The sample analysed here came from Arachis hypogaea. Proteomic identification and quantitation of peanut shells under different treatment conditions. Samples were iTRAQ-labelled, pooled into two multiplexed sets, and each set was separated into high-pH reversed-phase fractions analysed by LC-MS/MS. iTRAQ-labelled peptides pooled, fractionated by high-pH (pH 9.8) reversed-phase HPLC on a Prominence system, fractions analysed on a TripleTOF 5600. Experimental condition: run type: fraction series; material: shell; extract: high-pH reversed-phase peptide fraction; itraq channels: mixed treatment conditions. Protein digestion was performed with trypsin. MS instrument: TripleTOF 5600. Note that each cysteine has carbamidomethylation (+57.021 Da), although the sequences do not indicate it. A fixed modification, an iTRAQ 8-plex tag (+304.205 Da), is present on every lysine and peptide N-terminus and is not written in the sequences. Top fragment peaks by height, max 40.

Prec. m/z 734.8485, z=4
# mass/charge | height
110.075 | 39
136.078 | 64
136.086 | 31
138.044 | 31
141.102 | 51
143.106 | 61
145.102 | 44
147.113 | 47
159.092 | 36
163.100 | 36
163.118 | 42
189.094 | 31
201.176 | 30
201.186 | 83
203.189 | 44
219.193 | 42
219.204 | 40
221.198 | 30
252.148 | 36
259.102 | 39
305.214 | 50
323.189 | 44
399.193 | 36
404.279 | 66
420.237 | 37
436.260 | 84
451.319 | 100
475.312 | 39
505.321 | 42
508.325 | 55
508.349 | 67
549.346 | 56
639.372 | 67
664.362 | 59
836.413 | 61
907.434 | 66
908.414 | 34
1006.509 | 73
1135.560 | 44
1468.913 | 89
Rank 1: MLN[+0.9840]DGAVEYEDGTPATEAQMGK
P(correct): 90%
PTMs: deamidation on N3
Error: -13.3 ppm
Bonds covered: 10 of 21
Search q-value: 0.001
Peak annotations: 136.078 -> imm. Y, 305.214 -> whole tag, 436.260 -> b1, 451.319 -> y1, 508.349 -> y2, 549.346 -> b2, 639.372 -> y3, 664.362 -> b3, 836.413 -> b5, 907.434 -> b6, 1006.509 -> b7, 1135.560 -> b8